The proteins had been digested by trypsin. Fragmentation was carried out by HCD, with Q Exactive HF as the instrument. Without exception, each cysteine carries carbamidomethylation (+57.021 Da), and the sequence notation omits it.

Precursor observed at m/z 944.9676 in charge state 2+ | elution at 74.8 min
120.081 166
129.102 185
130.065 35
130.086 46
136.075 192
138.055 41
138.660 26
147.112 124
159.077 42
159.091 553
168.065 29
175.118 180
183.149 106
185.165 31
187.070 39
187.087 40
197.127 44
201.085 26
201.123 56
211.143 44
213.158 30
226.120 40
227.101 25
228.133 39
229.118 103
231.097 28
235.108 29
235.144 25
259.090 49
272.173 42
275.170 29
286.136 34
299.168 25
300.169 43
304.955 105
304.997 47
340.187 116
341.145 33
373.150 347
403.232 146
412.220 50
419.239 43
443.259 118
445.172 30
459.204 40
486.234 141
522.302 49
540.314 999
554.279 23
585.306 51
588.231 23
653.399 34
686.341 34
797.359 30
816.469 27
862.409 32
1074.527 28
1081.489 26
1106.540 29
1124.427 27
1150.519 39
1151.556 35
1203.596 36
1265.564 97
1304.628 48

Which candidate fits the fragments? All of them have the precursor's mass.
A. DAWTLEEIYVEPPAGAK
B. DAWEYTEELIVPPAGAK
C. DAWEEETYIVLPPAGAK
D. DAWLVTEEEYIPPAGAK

(D)

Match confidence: confident, 99%
Identified fragments:
mz,ion
147.11,y1
275.17,y3
443.26,y5
540.31,y6
653.40,y7
816.47,y8
1074.53,y10
1203.60,y11
1304.63,y12
187.07,b2
373.15,b3
486.23,b4
585.31,b5
686.34,b6
129.10,y1-H2O
130.09,y1-NH3
201.12,y2-NH3
159.08,a2
183.15,int. IP-CO
185.17,int. LV-CO
211.14,int. IP
213.16,int. LV
226.12,int. PAG
231.10,int. TE
259.09,int. EE
272.17,int. WL-CO
300.17,int. WL
459.20,int. VTEE
136.08,Y immonium
159.09,W immonium